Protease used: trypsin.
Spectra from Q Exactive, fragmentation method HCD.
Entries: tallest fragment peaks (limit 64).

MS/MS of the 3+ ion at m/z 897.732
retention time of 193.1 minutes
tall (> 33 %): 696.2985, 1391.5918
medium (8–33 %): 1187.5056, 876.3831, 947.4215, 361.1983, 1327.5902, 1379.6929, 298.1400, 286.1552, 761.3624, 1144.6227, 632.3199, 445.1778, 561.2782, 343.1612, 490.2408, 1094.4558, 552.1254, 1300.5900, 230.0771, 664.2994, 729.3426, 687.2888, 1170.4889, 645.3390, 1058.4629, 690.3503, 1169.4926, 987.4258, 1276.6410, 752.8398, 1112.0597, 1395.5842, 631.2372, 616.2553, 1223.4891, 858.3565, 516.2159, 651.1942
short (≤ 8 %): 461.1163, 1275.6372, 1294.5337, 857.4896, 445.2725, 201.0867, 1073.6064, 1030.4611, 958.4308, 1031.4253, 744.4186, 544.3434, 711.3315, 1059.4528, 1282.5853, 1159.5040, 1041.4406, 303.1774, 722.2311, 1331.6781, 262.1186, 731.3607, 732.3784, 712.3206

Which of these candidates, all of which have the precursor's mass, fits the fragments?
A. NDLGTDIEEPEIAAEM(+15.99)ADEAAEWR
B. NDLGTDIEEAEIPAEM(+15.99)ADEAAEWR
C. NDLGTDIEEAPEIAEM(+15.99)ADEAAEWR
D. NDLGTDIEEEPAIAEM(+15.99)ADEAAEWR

Option B, NDLGTDIEEAEIPAEM(+15.99)ADEAAEWR.

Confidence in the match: firm
Peak annotations: 696.2985 is y12(2+), 1391.5918 is y12, 1187.5056 is b11, 876.3831 is y7, 947.4215 is y8, 361.1983 is y2, 1327.5902 is y12-64, 298.1400 is int. PAE, 761.3624 is y6, 632.3199 is y5, 445.1778 is int. PAEM(+15.99), 561.2782 is y4, 343.1612 is b3, 490.2408 is y3, 1094.4558 is y9, 1300.5900 is b12, 230.0771 is b2, 664.2994 is y12-64(2+), 729.3426 is b7, 687.2888 is y12-18(2+), 1170.4889 is b11-17, 1058.4629 is b10, 1169.4926 is b11-18, 987.4258 is b9, 752.8398 is y13(2+), 631.2372 is int. PAEM(+15.99)AD, 616.2553 is b6, 1223.4891 is y10, 516.2159 is int. PAEM(+15.99)A, 1294.5337 is y11, 201.0867 is int. EA, 1030.4611 is y9-64, 711.3315 is b7-18, 1282.5853 is b12-18, 1159.5040 is a11, 1041.4406 is b10-17, 712.3206 is b7-17